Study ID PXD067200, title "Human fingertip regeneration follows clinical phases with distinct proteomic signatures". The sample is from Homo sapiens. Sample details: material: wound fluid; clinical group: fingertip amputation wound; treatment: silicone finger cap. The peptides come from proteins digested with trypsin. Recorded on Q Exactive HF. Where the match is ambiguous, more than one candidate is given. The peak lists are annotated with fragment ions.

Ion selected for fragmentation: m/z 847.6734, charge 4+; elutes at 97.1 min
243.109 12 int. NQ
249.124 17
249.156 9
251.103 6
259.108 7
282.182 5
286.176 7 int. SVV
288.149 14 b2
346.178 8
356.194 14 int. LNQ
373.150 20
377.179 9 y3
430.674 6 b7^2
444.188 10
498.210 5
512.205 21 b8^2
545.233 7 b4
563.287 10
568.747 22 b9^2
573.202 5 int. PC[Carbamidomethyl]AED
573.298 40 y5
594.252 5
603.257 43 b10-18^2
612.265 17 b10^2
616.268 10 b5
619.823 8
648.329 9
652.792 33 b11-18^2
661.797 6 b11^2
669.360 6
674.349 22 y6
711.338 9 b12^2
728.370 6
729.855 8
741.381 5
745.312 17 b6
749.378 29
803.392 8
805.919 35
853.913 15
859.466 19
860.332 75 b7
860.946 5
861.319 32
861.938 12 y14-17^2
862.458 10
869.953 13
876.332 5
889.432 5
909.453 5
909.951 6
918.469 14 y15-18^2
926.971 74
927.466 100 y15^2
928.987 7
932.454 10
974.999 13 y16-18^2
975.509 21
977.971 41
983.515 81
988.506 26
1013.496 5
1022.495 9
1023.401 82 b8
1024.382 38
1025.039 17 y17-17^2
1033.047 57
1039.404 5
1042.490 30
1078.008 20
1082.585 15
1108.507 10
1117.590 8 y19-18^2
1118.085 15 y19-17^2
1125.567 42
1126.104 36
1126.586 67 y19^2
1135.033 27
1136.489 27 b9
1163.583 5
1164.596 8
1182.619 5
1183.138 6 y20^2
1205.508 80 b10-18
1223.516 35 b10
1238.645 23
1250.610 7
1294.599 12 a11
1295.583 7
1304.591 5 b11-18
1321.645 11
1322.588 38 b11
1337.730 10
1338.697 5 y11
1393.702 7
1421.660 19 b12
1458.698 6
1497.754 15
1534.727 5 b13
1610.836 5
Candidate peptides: {"RMPC[Carbamidomethyl]AEDYLSVVLNQLC[Carbamidomethyl]VLHEK[Carboxymethyl]TPVSDR": "very low, 35%"}
Measured neutral mass: 3386.664 Da